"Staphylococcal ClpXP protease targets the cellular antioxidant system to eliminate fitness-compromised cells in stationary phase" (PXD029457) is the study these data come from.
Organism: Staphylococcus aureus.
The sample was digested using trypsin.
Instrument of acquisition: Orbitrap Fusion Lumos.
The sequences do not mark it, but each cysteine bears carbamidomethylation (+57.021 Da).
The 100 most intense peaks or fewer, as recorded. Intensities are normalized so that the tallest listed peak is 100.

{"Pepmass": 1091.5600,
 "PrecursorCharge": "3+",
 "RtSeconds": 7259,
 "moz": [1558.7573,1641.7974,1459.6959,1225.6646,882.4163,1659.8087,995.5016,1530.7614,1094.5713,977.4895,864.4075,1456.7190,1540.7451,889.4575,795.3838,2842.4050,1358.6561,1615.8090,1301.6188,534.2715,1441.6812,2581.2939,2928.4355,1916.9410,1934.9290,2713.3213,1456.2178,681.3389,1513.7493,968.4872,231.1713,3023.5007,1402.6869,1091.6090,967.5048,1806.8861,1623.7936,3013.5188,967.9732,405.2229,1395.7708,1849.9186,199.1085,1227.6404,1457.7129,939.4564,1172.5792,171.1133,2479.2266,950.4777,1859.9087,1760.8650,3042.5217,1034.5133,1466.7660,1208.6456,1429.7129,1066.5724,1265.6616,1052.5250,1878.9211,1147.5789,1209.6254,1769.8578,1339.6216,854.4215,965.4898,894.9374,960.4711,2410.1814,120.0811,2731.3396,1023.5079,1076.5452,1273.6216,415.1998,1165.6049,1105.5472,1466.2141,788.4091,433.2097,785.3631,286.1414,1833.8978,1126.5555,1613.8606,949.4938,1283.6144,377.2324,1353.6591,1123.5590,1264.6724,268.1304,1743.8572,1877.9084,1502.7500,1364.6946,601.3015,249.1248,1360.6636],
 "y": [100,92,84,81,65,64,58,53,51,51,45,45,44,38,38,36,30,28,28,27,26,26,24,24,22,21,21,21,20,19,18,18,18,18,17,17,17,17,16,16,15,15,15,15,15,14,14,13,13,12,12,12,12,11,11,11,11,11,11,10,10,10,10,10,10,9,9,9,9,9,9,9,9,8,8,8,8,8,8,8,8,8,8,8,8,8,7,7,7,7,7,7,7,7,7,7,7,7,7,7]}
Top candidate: TPSFSVNRPGEETGVTFAGIPLGHEFNSLVL
How sure: almost certain
Formula: C148H226N38O46 | Calculated mass: 3271.6513 Da | Error: +2.1 ppm | Matched intensity: 57% | Bonds covered: 18 of 30 | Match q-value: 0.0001 | Protein match: Alkyl hydroperoxide reductase subunit F (ahpF, P66012) | Protein positions: 60-90 | Taxon: Staphylococcus aureus | Observed mass: 3271.658 Da | Termini: one end was not made by the enzyme
Labelled peaks: 1558.7573 (b15); 1641.7974 (b16-H2O); 1459.6959 (b14); 1225.6646 (y11); 1659.8087 (b16); 1530.7614 (a15); 1456.7190 (b28-NH3++); 1540.7451 (b15-H2O); 889.4575 (b8); 2842.4050 (b27); 1301.6188 (b12); 534.2715 (internal-PLGHE); 1441.6812 (b14-H2O); 2581.2939 (b25); 1916.9410 (b19-H2O); 1934.9290 (b19); 1456.2178 (b28-H2O++); 681.3389 (internal-PLGHEF); 968.4872 (b9-H2O); 231.1713 (y2); 1402.6869 (b13); 1806.8861 (b17); 967.9732 (b19++); 1395.7708 (y13); 1849.9186 (a18); 199.1085 (b2); 939.4564 (b18++); 1172.5792 (b11); 171.1133 (a2); 1859.9087 (b18-H2O); 3042.5217 (b29); 1208.6456 (y11-NH3); 1878.9211 (b18 isotope); 894.9374 (b17-H2O++); 120.0811 (imm F); 1273.6216 (a12); 415.1998 (b4-H2O); 433.2097 (b4); 286.1414 (b3); 1613.8606 (y15); 1283.6144 (b12-H2O); 268.1304 (b3-H2O); 1877.9084 (b18); 1364.6946 (b26++); 601.3015 (b6-H2O); 249.1248 (internal-TF)